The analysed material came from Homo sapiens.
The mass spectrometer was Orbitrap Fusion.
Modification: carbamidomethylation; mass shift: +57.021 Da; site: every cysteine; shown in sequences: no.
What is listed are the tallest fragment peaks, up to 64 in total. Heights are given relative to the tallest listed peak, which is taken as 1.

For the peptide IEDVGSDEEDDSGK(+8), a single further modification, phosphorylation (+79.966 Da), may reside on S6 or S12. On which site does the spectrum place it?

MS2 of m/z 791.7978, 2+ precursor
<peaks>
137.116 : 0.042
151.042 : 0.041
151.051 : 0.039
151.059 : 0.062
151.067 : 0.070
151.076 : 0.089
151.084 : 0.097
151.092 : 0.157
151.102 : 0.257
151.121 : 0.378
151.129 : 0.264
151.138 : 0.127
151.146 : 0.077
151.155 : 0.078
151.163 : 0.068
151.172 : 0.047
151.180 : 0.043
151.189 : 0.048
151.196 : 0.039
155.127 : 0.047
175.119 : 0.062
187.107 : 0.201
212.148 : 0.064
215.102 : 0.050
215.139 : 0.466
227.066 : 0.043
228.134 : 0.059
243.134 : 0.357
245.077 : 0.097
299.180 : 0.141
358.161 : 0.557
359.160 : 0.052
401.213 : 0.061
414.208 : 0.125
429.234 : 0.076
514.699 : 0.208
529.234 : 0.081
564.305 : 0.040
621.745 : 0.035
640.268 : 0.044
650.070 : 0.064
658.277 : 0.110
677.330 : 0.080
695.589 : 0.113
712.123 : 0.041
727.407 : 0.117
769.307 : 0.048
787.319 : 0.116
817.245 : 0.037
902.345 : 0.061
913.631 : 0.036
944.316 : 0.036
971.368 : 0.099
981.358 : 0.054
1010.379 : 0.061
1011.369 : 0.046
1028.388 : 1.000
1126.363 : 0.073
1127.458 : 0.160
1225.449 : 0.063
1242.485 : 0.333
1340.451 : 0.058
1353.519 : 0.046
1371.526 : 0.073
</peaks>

y3 at 299.180, y4 at 414.208 and y7 at 787.319 will fit S6 but will not fit S12. The modification lies on S6, hence IEDVGS(ph)DEEDDSGK(+8).

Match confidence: confident, 99%
Explained peaks:
mz,ion
1028.388,y10-98
358.161,b3
215.139,a2
243.134,b2
1242.485,y12-98
514.699,y10-98^2+
187.107,internal DV-28
1127.458,y11-98
299.180,y3
414.208,y4
787.319,y7
658.277,y6
971.368,y9-98
245.077,internal ED
529.234,y5
1126.363,y10
1371.526,y13-98
212.148,y2
902.345,y8
1340.451,y12
359.160,b3 isotope
215.102,internal DV
769.307,y7-18
155.127,y1
640.268,y6-18
227.066,internal ED-18
137.116,y1-18
621.745,y12-98^2+